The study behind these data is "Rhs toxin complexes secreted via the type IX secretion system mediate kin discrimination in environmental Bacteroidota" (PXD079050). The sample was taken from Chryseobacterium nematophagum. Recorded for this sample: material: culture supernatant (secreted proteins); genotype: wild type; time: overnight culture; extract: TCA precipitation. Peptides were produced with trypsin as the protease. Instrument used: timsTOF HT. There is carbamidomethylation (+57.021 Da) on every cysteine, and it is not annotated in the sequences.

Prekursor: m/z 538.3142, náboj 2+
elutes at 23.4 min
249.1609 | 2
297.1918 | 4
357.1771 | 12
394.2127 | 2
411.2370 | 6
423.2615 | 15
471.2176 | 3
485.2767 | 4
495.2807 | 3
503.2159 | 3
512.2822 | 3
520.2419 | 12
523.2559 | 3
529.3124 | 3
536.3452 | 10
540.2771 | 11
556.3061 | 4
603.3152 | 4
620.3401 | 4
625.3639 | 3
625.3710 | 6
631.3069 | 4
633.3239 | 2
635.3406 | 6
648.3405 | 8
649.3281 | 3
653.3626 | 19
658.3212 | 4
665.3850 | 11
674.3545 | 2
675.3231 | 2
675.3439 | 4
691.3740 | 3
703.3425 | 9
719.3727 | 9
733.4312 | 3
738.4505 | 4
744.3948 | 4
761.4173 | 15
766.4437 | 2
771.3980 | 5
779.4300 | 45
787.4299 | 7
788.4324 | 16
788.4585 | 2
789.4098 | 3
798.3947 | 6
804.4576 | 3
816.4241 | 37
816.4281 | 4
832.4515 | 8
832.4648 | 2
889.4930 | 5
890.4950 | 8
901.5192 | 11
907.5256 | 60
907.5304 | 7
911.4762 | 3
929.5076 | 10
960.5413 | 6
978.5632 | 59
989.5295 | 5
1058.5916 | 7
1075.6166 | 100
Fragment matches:
ion	m/z
b3	297.1918
internal NEL	357.1771
b4-NH3	394.2127
b4	411.2370
y3	423.2615
a5	512.2822
internal NELY	520.2419
b5-NH3	523.2559
precursor-H2O²⁺	529.3124
y4	536.3452
b5	540.2771
a6	625.3639
b6	653.3626
y5	665.3850
y6-H2O	761.4173
y6	779.4300
a7	788.4324
b7	816.4241
y7-NH3	890.4950
a8	901.5192
y7	907.5256
b8	929.5076
y8-H2O	960.5413
y8	978.5632
precursor	1075.6166
Peptide matches:
1. PAKNELYLK - confident
Theoretical neutral mass: 1074.6073 Da; Matched intensity: 74%; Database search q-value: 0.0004; Neutral mass: 1074.614 Da; Specificity: one end was not made by the enzyme